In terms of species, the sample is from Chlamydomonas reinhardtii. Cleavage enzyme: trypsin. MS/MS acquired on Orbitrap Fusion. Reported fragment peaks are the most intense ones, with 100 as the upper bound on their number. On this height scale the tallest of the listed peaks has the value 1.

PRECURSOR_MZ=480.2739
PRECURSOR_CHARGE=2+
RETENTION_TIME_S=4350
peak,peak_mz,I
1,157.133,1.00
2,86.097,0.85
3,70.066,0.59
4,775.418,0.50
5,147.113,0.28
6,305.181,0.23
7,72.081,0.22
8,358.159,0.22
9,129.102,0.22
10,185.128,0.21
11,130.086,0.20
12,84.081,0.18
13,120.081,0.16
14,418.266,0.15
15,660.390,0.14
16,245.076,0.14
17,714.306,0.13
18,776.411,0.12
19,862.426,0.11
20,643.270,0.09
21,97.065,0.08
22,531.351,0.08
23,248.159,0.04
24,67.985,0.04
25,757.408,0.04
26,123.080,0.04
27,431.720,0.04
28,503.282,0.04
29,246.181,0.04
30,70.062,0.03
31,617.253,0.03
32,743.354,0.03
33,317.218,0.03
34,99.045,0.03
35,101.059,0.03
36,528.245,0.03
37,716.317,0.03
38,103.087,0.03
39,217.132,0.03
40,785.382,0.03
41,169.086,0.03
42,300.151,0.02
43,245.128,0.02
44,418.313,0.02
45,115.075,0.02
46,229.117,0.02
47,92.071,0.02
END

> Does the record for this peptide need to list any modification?
Modifications to report: none.

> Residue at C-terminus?
Lysine, i.e. K.

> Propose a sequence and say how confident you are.
ALDELIGTK
Certainty: 0.99

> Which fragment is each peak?
84.081 imm. K-NH3 | 86.097 imm. L/I | 129.102 y1-H2O | 130.086 y1-NH3 | 147.113 y1 | 157.133 a2 | 185.128 b2 | 229.117 internal-LD | 245.076 internal-DE | 248.159 y2 | 300.151 b3 | 305.181 y3 | 358.159 internal-LDE | 418.266 y4 | 531.351 y5 | 660.390 y6 | 757.408 y7-H2O | 775.418 y7

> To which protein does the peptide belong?
RabGAP/TBC protein (CHLREDRAFT_195581, A0ABF7PHG5), residues 198 to 206 (other genes whose proteins hold it: 1).

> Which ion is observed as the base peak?
It is a2 at m/z 157.133: the first 2 residues (AL), charge 1+, minus CO.

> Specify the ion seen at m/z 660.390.
m/z 660.390 is assigned as y6, that is, the last 6 residues (ELIGTK), charge 1+.